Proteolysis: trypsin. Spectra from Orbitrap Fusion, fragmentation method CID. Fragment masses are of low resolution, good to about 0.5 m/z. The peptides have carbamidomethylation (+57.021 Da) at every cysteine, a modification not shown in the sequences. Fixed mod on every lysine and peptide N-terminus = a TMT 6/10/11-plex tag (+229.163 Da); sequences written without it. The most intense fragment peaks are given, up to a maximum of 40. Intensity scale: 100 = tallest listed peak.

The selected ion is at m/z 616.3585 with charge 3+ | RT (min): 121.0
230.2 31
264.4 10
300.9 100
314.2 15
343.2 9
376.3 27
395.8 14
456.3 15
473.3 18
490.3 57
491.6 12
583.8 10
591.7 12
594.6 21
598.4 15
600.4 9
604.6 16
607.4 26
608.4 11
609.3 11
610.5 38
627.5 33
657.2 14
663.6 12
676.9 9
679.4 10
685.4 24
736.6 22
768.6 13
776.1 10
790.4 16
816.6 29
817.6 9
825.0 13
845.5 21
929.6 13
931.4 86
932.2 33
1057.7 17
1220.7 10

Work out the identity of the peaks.
376.3 = y(1); 490.3 = y(2); 627.5 = y(3); 314.2 = y(3)^2; 790.4 = y(4); 395.8 = y(4)^2; 343.2 = b(1); 456.3 = b(2); 685.4 = b(4); 816.6 = b(5); 929.6 = b(6); 1057.7 = b(7); 1220.7 = b(8); 679.4 = b(9)^2; 736.6 = b(10)^2; 473.3 = y(2)-NH3; 610.5 = p-H2O^3; 817.6 = b(5) 13C

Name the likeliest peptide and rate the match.
IITQMLQYHNK (0.99)

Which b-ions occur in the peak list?
b1, b2, b4, b5, b6, b7, b8, b9 and b10.

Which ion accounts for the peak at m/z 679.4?
The peak at m/z 679.4 is the ion b(9)^2, which here means the first 9 residues (IITQMLQYH), charge 2+.

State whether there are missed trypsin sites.
No missed cleavages.